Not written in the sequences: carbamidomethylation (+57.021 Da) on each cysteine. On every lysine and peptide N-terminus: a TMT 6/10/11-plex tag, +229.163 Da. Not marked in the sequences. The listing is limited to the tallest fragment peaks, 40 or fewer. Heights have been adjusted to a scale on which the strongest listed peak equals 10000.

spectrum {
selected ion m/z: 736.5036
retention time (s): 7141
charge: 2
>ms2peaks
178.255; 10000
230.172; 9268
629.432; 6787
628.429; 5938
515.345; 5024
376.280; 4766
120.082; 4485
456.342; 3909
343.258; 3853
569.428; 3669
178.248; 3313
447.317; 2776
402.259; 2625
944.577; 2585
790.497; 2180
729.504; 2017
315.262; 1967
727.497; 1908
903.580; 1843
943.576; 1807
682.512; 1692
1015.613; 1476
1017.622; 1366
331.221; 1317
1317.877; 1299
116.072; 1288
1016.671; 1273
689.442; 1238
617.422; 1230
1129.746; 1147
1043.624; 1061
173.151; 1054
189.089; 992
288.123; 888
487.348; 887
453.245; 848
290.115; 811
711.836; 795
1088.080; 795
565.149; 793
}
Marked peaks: 376.28 [y1+], 689.44 [y4+], 790.50 [y5+], 903.58 [y6+], 1016.67 [y7+], 1129.75 [y8+], 343.26 [b1+], 456.34 [b2+], 569.43 [b3+], 682.51 [b4+], 315.26 [a1+], 727.50 [prec-H2O++], 230.17 [intact tag]
Leading candidate: LILITALEK (0.99)
PTMs: only the fixed ones
Matched intensity: 38%
Backbone bonds with an ion: 6 of 8
Protein's organism: Desulfitobacterium hafniense
Observed mass: 1470.993 Da
Cleavage: one end was not made by the enzyme
Stretches of unproven order: A6-E8

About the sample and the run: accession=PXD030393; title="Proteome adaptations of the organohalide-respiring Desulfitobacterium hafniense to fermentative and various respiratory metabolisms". The sample is from Desulfitobacterium hafniense DCB-2. Experimental condition: strain: DCB-2; material: cells; extract: OFF-Gel peptide fraction; fraction: 07. The enzyme used for digestion was trypsin. Spectra from Orbitrap Fusion Lumos, fragmentation method HCD.